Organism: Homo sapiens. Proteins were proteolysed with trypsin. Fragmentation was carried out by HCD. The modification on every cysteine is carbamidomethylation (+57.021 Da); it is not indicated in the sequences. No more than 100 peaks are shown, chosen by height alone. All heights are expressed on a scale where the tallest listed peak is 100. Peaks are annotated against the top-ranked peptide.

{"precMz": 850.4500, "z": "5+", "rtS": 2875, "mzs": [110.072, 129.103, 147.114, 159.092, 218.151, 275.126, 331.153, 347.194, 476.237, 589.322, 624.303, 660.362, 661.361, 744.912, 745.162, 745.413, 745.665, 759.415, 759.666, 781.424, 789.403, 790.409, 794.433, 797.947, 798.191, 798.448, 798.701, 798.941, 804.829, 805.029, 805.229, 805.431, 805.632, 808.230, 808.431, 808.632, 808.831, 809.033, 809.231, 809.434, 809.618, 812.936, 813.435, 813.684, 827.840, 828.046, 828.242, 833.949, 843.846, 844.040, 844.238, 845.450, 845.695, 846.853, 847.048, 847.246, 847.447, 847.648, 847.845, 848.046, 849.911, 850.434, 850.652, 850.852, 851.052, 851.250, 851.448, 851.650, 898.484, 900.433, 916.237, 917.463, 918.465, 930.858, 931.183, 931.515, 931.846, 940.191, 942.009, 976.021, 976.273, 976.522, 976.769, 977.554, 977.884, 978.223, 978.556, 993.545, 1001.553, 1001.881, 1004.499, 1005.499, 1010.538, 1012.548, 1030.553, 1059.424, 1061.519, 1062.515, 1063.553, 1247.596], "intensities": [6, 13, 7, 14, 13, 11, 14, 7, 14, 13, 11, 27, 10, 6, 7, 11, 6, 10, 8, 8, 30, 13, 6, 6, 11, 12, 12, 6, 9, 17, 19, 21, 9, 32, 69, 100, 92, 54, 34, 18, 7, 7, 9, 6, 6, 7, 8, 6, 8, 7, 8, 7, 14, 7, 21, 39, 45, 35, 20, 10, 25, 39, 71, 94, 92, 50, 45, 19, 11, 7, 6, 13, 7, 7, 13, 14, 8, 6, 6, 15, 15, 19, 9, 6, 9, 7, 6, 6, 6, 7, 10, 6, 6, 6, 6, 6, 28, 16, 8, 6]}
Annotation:
110.072,imm. H
129.103,y1-H2O
147.114,y1
159.092,imm. W
218.151,y2
331.153,b3-H2O
347.194,y3
476.237,y4
589.322,y5
624.303,y11^2
660.362,y6
661.361,y6+i
789.403,y7
790.409,y7+i
808.230,y34^5
808.431,y34^5+i
808.632,y34^5+2i
808.831,y34^5+3i
846.853,prec-H2O^5
847.048,prec-NH3^5
847.246,prec-NH3^5+i
847.447,prec-NH3^5+2i
847.648,prec-NH3^5+3i
900.433,y8-NH3
917.463,y8
918.465,y8+i
977.554,y25^3
977.884,y25^3+i
978.223,y25^3+2i
978.556,y25^3+3i
1004.499,y9
1005.499,y9+i
1061.519,y10
1062.515,y10+i
1247.596,y11
First choice: NPHHSQWGDMKLYLKLQIVKRSLEVWGSQEALEEAK
Confidence: 0.90
Elemental formula: C191H299N53O55S
Calculated monoisotopic mass: 4247.1950 Da
Error: +4.4 ppm
Cleavages seen: 13 of 35
Protein: DNA repair protein complementing XP-A cells (XPA, P23025)
Residues: 169-204
Protein's organism: Homo sapiens
Neutral mass: 4247.214 Da